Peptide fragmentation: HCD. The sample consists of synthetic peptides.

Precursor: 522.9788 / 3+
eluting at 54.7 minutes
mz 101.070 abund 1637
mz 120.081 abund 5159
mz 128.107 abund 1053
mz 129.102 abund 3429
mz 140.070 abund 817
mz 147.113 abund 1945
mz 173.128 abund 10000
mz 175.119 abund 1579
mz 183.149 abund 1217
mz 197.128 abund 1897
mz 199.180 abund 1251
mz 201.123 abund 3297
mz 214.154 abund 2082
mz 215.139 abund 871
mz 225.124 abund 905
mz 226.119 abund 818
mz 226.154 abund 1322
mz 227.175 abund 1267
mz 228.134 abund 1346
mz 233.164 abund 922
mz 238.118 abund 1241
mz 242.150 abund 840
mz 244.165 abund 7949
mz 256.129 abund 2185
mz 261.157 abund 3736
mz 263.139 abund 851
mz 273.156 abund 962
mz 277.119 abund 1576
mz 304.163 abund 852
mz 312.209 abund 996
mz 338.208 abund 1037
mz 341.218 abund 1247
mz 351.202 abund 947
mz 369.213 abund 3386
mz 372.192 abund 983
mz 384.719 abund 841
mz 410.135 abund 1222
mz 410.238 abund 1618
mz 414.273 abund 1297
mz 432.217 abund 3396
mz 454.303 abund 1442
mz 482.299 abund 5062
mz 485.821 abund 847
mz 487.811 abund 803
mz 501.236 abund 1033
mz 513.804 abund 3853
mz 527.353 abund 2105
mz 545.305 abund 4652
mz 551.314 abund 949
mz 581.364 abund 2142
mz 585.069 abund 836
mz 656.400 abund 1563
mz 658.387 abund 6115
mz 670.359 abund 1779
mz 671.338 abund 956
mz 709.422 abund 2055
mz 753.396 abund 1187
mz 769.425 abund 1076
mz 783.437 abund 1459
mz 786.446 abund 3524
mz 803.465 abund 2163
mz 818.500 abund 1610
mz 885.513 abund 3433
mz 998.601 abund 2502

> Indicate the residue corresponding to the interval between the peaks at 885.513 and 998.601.
gap=113.088; residue=leucine or isoleucine (L/I); residue mass=113.084

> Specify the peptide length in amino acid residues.
Peptide length = 14 residues.

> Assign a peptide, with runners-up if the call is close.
{"TVPSALLVQLIQER": 0.98}

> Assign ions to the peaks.
175.119  y1 +R
304.163  y2 +E
432.217  y3 +Q
545.305  y4 +I
273.156  y4^2
658.387  y5 +L
786.446  y6 +Q
885.513  y7 +V
998.601  y8 +L
201.123  b2 +TV
769.425  y6-17
384.719  y6-18^2
551.314  b6-18
173.128  a2
238.118  int PSA-18
256.129  int PSA
341.218  int LVQ
369.213  int PSAL
454.303  int LLVQ
482.299  int PSALL
581.364  int PSALLV
101.070  immonium Q

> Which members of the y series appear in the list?
y1, y2, y3, y4, y5, y6, y7 and y8.